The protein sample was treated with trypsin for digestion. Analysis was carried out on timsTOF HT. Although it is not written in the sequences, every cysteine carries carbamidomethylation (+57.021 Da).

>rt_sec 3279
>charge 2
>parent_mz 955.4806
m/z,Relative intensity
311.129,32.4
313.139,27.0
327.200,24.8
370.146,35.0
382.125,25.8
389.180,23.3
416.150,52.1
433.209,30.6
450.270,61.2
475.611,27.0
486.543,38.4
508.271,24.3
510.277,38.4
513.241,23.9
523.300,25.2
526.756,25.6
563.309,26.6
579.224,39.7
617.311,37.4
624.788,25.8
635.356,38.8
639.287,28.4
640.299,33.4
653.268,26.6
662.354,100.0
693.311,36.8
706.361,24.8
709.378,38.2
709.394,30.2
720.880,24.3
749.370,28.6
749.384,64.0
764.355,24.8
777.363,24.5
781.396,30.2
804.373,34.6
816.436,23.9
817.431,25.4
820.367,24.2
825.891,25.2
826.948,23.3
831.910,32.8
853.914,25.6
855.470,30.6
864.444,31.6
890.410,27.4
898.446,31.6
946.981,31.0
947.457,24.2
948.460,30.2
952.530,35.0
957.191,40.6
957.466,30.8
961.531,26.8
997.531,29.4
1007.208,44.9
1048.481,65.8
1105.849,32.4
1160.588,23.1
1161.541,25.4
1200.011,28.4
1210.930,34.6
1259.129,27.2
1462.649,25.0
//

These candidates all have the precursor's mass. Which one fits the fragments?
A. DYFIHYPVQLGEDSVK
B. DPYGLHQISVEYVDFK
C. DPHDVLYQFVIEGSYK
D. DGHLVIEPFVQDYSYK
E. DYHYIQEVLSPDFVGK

It's E: DYHYIQEVLSPDFVGK. In terms of matched b and y ions, the counts are 1 for A, 1 for B, 1 for C, 1 for D and 13 for E.

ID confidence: high
Fragment matches:
416.150: b3
450.270: y4
579.224: b4
624.788: b10++
662.354: y6
749.384: y7
804.373: b13++
816.436: y14++
820.367: b6
853.914: b14++
961.531: y9
1048.481: b8
1161.541: b9